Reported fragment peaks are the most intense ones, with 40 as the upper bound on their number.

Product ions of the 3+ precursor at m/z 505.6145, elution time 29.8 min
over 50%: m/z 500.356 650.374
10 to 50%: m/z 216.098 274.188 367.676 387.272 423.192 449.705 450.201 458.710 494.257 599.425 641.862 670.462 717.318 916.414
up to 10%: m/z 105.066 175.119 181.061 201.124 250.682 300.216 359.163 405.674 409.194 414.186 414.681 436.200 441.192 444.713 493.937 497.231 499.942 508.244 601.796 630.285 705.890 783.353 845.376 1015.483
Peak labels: y1 = 175.12, y2 = 274.19, y3 = 387.27, y4 = 500.36, y4++ = 250.68, y5 = 599.43, y5++ = 300.22, y6 = 670.46, y11++ = 650.37, b2 = 216.10, b6 = 717.32, b6++ = 359.16, b7 = 845.38, b7++ = 423.19, b8 = 916.41, b8++ = 458.71, b9 = 1015.48, b9++ = 508.24, y11-NH3++ = 641.86, y12-NH3++ = 705.89, b7-H2O++ = 414.19, b7-NH3++ = 414.68, b8-H2O++ = 449.71, b8-NH3++ = 450.20, p-NH3+++ = 499.94
Putative peptide: SQSREEQAVLLVR
Probability: 99%
Not ruled out: nothing close
Monoisotopic mass: 1513.8213 Da | Mass error: +0.3 ppm | Cleavages seen: 8 of 12 | Neutral mass: 1513.822 Da | Order not fixed by the main ion series: S1-Q2, S3-E6

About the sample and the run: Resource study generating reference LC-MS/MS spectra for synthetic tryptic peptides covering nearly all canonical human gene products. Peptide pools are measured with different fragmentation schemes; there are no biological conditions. The sample: run type: standard. The fragments were produced by HCD. The sample consists of synthetic peptides.